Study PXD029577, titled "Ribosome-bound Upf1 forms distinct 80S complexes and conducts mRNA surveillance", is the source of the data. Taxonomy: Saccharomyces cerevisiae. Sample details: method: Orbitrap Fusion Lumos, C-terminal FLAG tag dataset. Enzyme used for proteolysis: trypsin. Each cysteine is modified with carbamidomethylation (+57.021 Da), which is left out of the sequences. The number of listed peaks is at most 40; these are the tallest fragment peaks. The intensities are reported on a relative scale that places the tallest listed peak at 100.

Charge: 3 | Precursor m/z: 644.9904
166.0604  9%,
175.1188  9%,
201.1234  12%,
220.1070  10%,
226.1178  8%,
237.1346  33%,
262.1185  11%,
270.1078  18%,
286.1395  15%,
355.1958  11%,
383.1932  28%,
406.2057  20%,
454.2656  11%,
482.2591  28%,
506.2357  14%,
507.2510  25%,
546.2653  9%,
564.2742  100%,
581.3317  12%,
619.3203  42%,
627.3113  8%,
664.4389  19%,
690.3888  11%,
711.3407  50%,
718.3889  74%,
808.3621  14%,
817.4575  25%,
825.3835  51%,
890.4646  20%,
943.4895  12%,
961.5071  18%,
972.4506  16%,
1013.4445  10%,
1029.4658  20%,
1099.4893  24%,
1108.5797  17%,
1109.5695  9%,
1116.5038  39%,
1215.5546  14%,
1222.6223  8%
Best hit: VHPGDIVVSGFNFGTGSSR (0.99)
Monoisotopic mass: 1931.9490 Da | Precursor error: +0.2 ppm | Matched intensity: 84% | From protein: Homoaconitase, mitochondrial (LYS4, P49367) | Organism: Saccharomyces cerevisiae
Fragment assignments: 175.1188 -> y1 +R, 406.2057 -> y4 +GSS, 507.2510 -> y5 +T, 564.2742 -> y6 +G, 711.3407 -> y7 +F, 825.3835 -> y8 +N, 972.4506 -> y9 +F, 1029.4658 -> y10 +G, 1116.5038 -> y11 +S, 237.1346 -> b2 +VH, 506.2357 -> b5 +PGD, 619.3203 -> b6 +I, 718.3889 -> b7 +V, 817.4575 -> b8 +V, 961.5071 -> b10 +SG, 1108.5797 -> b11 +F, 1222.6223 -> b12 +N, 546.2653 -> y6-H2O, 808.3621 -> y8-NH3, 1099.4893 -> y11-NH3, 943.4895 -> b10-H2O, 690.3888 -> a7, 262.1185 -> int FN, 270.1078 -> int PGD, 286.1395 -> int GDI, 383.1932 -> int PGDI, 482.2591 -> int PGDIV, 581.3317 -> int PGDIVV